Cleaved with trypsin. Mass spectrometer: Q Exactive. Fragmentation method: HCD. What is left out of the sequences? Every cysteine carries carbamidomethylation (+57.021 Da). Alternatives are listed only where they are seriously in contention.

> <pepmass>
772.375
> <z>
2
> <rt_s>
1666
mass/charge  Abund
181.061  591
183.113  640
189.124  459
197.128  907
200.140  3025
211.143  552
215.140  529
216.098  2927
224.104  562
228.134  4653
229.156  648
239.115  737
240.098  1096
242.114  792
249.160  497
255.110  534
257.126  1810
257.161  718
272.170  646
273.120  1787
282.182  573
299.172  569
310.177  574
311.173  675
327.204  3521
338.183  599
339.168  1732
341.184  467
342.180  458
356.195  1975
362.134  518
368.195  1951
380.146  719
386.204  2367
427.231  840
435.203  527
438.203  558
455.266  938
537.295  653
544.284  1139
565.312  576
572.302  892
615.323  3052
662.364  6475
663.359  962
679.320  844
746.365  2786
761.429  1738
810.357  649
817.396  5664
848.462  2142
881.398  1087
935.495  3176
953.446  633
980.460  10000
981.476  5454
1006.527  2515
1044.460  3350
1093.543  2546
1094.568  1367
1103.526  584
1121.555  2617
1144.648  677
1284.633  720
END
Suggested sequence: GTTYDASSVPLYNR [75%]; else GTTYDASSVPIYNR [25%]
Mass alone cannot separate the I and L versions.
Precursor neutral mass: 1542.735 Da
Annotation for the leading candidate: y5 (662.364), y8 (935.495), y10 (1121.555), y9 (1006.527), y7 (848.462), y6 (761.429), b3-H2O (242.114), y11 (1284.633), int(TYD) (380.146), y10-H2O (1103.526), y4 (565.312), y3-NH3 (435.203), int(TYD-H2O) (362.134)